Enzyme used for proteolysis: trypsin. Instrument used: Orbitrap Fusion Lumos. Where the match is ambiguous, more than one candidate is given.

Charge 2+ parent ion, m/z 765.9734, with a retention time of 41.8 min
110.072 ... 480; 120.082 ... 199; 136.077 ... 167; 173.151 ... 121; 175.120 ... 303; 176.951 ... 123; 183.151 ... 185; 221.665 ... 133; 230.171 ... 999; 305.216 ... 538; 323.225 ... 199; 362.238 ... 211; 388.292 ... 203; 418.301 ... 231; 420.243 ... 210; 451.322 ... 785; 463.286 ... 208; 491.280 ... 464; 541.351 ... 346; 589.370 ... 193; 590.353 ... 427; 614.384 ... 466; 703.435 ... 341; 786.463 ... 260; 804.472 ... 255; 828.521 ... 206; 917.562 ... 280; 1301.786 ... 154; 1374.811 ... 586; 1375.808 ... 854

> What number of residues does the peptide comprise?
Peptide length = 8 residues.

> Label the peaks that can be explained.
y1 +K(tmtpro) at 451.322; y2 +Y at 614.384; y4 +TL at 828.521; b1 +(tmtpro)-G at 362.238; b2 +E at 491.280; b3 +V at 590.353; b4 +L at 703.435; b5 +T at 804.472; b6 +L at 917.562; b5-H2O at 786.463; a2 at 463.286; imm(Y) at 136.077; whole tag at 305.216

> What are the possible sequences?
(tmtpro)-GEVLTLYK(tmtpro) 99%

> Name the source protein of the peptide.
Electron transfer flavoprotein regulatory factor 1 (Etfrf1, Q91V16), residues 7 to 14.

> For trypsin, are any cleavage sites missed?
No.